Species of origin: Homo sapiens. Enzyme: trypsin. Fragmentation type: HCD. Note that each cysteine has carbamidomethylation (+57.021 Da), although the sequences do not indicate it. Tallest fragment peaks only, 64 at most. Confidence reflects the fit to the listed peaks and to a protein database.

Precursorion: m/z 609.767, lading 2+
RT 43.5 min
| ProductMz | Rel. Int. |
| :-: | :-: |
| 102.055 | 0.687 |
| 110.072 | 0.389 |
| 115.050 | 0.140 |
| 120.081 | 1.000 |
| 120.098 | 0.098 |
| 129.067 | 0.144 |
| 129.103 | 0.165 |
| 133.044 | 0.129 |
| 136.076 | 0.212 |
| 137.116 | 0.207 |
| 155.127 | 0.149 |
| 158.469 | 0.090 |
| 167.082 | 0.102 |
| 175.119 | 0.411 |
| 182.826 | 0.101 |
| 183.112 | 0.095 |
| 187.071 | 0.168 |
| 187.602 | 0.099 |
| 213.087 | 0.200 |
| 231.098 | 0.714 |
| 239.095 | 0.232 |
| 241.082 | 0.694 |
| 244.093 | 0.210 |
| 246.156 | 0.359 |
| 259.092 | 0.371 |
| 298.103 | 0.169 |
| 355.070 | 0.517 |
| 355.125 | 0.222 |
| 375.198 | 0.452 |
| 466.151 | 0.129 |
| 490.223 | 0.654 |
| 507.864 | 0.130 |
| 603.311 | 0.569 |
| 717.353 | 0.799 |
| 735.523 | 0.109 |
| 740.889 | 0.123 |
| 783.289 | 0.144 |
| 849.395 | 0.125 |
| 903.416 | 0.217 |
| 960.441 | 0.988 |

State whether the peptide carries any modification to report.
Yes, the peptide bears deamidation on Q9.

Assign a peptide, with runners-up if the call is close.
EEGGENLDQ(+0.98)AR (confidence 99%)

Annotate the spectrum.
102.055 → a(1)
115.050 → int. GG
175.119 → y(1)
187.071 → int. EG
231.098 → a(2)
241.082 → b(2)-H2O
244.093 → int. EN
246.156 → y(2)
259.092 → b(2)
298.103 → b(3)-H2O
355.125 → b(4)-H2O
375.198 → y(3)
490.223 → y(4)
603.311 → y(5)
717.353 → y(6)
903.416 → y(8)
960.441 → y(9)

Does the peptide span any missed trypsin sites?
Missed cleavages: none.

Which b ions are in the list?
b2.